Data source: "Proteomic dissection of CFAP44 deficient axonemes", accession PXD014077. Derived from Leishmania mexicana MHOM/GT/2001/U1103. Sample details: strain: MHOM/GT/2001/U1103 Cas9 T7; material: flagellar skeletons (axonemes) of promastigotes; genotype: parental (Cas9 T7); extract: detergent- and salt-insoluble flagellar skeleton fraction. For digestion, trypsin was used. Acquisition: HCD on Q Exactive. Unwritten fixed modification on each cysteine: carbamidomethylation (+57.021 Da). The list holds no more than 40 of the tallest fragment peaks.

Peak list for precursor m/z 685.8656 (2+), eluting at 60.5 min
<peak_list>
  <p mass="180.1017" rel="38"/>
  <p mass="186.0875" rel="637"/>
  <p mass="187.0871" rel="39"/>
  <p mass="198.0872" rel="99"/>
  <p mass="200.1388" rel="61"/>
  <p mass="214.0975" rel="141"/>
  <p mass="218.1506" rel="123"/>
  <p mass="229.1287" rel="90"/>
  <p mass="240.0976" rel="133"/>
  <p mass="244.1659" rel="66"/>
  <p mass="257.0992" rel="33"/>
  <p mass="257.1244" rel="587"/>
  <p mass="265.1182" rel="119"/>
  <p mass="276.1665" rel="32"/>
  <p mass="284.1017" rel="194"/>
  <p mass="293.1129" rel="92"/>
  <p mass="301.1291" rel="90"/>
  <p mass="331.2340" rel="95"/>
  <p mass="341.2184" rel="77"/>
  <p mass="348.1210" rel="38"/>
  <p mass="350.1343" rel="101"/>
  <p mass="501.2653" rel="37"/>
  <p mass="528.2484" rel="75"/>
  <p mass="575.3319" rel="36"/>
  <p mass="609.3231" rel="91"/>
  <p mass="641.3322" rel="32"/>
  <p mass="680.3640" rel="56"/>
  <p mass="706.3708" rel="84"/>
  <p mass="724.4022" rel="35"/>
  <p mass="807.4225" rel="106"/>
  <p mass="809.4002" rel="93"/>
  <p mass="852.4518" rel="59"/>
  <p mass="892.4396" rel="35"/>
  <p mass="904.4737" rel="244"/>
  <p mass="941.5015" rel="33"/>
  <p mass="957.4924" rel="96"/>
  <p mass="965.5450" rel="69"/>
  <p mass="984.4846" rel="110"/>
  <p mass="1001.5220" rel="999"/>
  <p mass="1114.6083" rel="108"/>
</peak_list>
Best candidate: NAALPPTMTIWR
Assignment confidence: near certain
Other candidates: nothing close
Modified residues: none | Elemental formula: C62H99N17O16S | Calculated mass: 1369.7176 Da | Bond coverage: 7 of 11 | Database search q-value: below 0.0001 | Source protein: DUF4139 domain-containing protein (LMXM_08_29_2100, E9ALL3) | Taxon: Leishmania mexicana | Precursor neutral mass: 1369.717 Da | Residues the ladder does not order: N1-A2, T9-R12
Fragment annotation: 1001.5220 [y8] | 186.0875 [b2] | 257.1244 [b3] | 904.4737 [y7] | 240.0976 [b3-17] | 1114.6083 [y9] | 807.4225 [y6] | 229.1287 [a3] | 706.3708 [y5] | 528.2484 [internal PPTMT] | 501.2653 [y8^2] | 575.3319 [y4] | 641.3322 [internal PPTMTI]
Probable co-eluting peptide: WNLM[+15.9949]EAYDLAK, charge 2, m/z 685.33; its peaks: 218.1506 [y2] | 301.1291 [b2] | 331.2340 [y3] | 609.3231 [y5] | 680.3640 [y6] | 809.4002 [y7]